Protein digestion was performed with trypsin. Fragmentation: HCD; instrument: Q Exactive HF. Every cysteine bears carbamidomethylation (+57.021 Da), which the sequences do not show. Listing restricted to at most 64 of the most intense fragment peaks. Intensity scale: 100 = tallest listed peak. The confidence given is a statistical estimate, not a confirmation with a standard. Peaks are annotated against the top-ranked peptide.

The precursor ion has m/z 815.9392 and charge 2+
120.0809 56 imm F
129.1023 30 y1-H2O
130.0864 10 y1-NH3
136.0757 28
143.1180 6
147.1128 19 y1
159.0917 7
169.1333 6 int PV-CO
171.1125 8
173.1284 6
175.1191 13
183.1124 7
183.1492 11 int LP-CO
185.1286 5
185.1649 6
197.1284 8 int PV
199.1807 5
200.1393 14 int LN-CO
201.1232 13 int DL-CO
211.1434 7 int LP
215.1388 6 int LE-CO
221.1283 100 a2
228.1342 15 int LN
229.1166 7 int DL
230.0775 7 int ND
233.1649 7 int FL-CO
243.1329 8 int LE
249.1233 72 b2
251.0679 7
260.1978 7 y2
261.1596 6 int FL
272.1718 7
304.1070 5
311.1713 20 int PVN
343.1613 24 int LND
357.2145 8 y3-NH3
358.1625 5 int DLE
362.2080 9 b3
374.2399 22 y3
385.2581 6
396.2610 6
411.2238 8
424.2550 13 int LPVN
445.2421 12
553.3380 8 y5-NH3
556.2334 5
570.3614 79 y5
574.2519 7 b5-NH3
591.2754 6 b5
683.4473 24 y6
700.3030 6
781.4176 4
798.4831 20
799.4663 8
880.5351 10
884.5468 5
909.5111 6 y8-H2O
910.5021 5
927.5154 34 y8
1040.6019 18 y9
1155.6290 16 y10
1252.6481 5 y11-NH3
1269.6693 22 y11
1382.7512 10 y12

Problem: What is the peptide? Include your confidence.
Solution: TFLNDLEDLPVNIK, 99%

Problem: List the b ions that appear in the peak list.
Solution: b2, b3 and b5.

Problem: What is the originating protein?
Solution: MACPF domain-containing protein (PMEA_00025443, A0AAU9VUM5, Pocillopora meandrina), residues 151 to 164 (shared; other genes: 2).

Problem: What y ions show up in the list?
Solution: y1, y2, y3, y5, y6, y8, y9, y10, y11 and y12.